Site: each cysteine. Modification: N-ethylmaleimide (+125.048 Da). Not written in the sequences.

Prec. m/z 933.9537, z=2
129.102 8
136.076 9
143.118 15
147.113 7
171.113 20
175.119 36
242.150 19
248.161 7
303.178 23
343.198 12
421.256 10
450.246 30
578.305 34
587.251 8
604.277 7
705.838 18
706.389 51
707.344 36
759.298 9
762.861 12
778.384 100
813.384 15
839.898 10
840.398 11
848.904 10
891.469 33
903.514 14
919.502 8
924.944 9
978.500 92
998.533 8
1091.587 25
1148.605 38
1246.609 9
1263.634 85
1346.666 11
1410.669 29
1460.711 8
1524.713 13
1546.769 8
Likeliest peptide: GIATNM[Oxidation]N[Deamidated]GLSIAEQFQR (confidence 99%)
Modifications: oxidation on M6 and deamidation on N7; Formula: C78H127N23O28S; Calculated monoisotopic mass: 1865.8942 Da; Mass error: -0.7 ppm; Bonds covered: 15 of 16; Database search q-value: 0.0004; Measured neutral mass: 1865.893 Da
Fragment matches:
175.119  y(1)
303.178  y(2)
450.246  y(3)
578.305  y(4)
707.344  y(5)
778.384  y(6)
891.469  y(7)
978.500  y(8)
1091.587  y(9)
1148.605  y(10)
1263.634  y(11)
1410.669  y(12)
705.838  y(12)^2
1524.713  y(13)
762.861  y(13)^2
813.384  y(14)^2
848.904  y(15)^2
171.113  b(2)
242.150  b(3)
343.198  b(4)
604.277  b(6)
1246.609  y(11)-17
1346.666  y(12)-64
1460.711  y(13)-64
839.898  y(15)-18^2
587.251  b(6)-17
759.298  b(8)-17
143.118  a(2)
924.944  prec-18^2
840.398  y(15)-18^2 13C

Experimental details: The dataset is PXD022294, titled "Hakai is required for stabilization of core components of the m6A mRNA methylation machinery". The sample is from Drosophila melanogaster. Sample conditions: strain: S2R+; material: cells; genotype: control knockdown (lacZ dsRNA). Peptides were produced with trypsin as the protease. These are HCD spectra acquired on Q Exactive Plus.